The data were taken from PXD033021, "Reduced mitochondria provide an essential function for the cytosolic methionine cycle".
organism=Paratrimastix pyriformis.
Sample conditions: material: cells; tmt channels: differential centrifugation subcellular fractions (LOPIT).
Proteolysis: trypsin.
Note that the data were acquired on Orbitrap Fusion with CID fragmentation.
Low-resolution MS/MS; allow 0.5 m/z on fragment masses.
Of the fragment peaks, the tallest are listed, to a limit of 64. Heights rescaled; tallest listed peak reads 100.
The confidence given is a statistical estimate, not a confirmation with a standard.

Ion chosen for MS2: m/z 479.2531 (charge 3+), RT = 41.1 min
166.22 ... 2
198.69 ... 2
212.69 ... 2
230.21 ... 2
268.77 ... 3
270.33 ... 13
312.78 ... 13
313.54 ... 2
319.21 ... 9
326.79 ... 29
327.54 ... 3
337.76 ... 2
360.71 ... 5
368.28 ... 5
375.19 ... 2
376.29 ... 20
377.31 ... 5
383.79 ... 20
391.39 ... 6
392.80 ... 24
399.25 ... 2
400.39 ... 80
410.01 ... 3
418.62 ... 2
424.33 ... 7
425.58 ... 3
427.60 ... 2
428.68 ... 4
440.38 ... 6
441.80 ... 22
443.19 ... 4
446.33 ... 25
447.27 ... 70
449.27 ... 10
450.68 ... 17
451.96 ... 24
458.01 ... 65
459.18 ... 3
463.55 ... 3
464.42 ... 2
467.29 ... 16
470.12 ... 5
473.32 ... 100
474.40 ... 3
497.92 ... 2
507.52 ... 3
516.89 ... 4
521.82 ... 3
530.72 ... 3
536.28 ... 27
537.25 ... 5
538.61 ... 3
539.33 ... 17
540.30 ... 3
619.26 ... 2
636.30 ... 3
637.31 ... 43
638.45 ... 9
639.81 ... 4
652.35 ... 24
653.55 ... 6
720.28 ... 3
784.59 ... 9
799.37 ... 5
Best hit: [+229.1629]-GHDLM[+15.9949]TC[+57.0215]K[+229.1629]
Certainty: 99%
Theoretical neutral mass: 1434.7365 Da; Error: +0.7 ppm; Matched intensity: 61%; Backbone bonds with an ion: 6 of 7; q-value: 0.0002; From protein: 25.3 kDa vesicle transport protein (PAPYR_937, A0ABQ8UT58); Taxon: Paratrimastix pyriformis; Neutral mass: 1434.737 Da; Stretches of unproven order: G1-H2
Fragment ions:
* 376.29 = y1
* 536.28 = y2
* 637.31 = y3
* 319.21 = y3++
* 392.80 = y4++
* 449.27 = y5++
* 424.33 = b2
* 212.69 = b2++
* 539.33 = b3
* 270.33 = b3++
* 652.35 = b4
* 326.79 = b4++
* 799.37 = b5
* 400.39 = b5++
* 450.68 = b6++
* 530.72 = b7++
* 441.80 = b6-H2O++
* 383.79 = y4-H2O++ or y7+++
* 473.32 = p-H2O+++
* 377.31 = y1 13C
* 537.25 = y2 13C
* 540.30 = b3 13C
* 638.45 = y3 13C
* 653.55 = b4 13C